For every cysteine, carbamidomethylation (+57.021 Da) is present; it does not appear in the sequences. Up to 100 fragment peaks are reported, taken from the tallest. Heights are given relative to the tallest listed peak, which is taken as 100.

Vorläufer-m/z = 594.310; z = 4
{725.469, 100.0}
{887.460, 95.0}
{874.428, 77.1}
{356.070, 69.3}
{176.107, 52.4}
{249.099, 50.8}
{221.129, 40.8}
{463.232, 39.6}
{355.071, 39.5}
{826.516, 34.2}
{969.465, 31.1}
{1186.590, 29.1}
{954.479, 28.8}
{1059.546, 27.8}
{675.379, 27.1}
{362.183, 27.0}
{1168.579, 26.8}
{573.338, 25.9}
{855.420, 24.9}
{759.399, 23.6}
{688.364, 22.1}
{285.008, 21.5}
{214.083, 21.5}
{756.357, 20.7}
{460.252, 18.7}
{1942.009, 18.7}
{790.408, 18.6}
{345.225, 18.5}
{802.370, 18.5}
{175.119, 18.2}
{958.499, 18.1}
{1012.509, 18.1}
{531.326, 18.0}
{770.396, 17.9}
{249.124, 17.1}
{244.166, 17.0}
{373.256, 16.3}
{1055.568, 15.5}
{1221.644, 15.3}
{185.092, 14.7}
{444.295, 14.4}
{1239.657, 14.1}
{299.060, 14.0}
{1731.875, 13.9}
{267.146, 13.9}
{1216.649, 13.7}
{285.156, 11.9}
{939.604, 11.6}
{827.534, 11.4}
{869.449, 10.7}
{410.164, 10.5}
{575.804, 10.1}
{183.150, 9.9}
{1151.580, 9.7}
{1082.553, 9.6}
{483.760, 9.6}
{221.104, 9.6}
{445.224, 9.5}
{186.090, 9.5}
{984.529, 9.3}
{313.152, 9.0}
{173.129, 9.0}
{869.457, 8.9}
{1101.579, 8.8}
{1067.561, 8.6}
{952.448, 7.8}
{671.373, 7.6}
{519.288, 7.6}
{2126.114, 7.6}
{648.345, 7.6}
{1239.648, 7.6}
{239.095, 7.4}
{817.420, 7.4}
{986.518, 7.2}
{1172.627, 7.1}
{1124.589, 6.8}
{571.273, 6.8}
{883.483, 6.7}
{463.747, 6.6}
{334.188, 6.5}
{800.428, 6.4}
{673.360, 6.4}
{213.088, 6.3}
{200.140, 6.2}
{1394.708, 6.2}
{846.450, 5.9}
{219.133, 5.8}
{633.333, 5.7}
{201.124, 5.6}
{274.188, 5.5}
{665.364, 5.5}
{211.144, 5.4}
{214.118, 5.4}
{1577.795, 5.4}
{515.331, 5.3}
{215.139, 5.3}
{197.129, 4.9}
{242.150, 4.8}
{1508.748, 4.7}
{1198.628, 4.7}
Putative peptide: FTPSPLHDGLHLTAPDGSSAVVR
Assignment confidence: 99%
Mods: none
Monoisotopic mass: 2373.2077 Da
Intensity explained: 25%
Backbone bonds with an ion: 15 of 22
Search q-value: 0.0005
Protein: YcbX family protein (HWQ14_19560, A0A7H8UJL4)
Residues: 57-79
Taxon: Enterobacter cloacae
Neutral mass: 2373.211 Da
Peak annotations: {"175.12": "y1", "274.19": "y2", "373.26": "y3", "444.30": "y4", "531.33": "y5", "675.38": "y7", "790.41": "y8", "887.46": "y9", "958.50": "y10", "1059.55": "y11", "1172.63": "y12", "1731.88": "y17", "1942.01": "y19", "2126.11": "y21", "249.12": "b2", "952.45": "b9", "869.45": "y9-H2O", "1577.80": "y16-NH3", "221.13": "a2", "463.23": "int. PLHD", "633.33": "int. PLHDGL"}

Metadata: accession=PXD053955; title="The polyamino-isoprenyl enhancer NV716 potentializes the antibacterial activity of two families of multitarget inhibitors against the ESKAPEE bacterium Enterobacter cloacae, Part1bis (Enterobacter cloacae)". Derived from Enterobacter cloacae. Conditions of this sample: strain: ATCC 23355; material: cell lysate; extract: streptavidin enrichment of click-labelled proteins. The sample was digested using trypsin. MS instrument: Q Exactive Plus. Peaks come from MaxQuant's processed lists, in which most multiply charged fragments are given as 1+.